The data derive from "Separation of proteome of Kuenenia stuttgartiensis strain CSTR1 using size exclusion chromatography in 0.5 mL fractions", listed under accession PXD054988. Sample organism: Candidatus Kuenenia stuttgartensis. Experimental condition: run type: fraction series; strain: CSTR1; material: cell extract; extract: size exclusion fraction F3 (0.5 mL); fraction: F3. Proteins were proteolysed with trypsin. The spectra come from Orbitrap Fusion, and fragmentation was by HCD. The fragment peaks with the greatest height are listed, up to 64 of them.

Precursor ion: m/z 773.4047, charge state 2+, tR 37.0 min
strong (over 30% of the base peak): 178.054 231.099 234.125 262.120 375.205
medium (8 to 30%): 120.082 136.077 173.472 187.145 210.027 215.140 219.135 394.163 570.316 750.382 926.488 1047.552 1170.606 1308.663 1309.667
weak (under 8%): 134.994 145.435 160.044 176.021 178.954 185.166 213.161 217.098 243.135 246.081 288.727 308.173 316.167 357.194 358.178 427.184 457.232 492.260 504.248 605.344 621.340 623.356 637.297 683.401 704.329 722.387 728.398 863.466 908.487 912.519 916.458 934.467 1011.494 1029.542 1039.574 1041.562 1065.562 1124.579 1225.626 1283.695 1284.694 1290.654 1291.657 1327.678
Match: IVEDLIADGLLYPD
Confidence: confident
Close rivals: nothing close
Formula: C71H112N14O24 | Calculated monoisotopic mass: 1544.7974 Da | Matched intensity: 26% | Bond coverage: 8 of 13 | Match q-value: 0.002 | Taxon: Kuenenia stuttgartiensis | Peptide ends: one end was not made by the enzyme
Fragment matches: 136.077 is immonium Y | 185.166 is a_2 | 213.161 is b_2 | 231.099 is y_2 | 394.163 is y_3 | 457.232 is b_4 | 570.316 is b_5 | 683.401 is b_6 | 926.488 is b_9 | 1039.574 is b_10